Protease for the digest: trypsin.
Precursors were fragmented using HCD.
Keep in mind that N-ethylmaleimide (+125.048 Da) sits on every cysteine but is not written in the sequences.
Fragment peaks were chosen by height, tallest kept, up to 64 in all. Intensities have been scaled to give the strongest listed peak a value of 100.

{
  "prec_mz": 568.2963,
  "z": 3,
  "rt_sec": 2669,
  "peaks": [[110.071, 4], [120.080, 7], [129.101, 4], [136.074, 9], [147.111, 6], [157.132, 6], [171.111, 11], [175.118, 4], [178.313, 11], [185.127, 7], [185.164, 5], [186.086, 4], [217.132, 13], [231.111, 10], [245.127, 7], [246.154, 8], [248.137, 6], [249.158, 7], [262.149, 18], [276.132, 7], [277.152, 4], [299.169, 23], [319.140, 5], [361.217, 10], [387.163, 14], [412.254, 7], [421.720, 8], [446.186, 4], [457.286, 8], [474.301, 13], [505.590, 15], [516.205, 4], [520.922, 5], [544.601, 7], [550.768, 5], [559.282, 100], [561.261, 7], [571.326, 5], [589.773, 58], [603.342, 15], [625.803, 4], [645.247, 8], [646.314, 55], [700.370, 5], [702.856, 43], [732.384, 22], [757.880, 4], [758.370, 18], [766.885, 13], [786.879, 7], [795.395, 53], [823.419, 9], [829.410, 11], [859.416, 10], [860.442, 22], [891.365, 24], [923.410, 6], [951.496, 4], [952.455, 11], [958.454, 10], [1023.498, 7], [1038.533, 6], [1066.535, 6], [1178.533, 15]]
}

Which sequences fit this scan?
* LGQLLGYEEENPRGK (99%)

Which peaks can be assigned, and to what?
147.111 (y1), 457.286 (y4), 571.326 (y5), 700.370 (y6), 829.410 (y7), 958.454 (y8), 561.261 (y9^2), 1178.533 (y10), 589.773 (y10^2), 646.314 (y11^2), 702.856 (y12^2), 766.885 (y13^2), 795.395 (y14^2), 171.111 (b2), 299.169 (b3), 412.254 (b4), 129.101 (y1-H2O), 757.880 (y13-H2O^2), 758.370 (y13-NH3^2), 786.879 (y14-NH3^2), 186.086 (GQ internal), 136.074 (imm. Y)

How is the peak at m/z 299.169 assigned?
The signal at m/z 299.169 corresponds to b3, namely the first 3 residues (LGQ), charge 1+.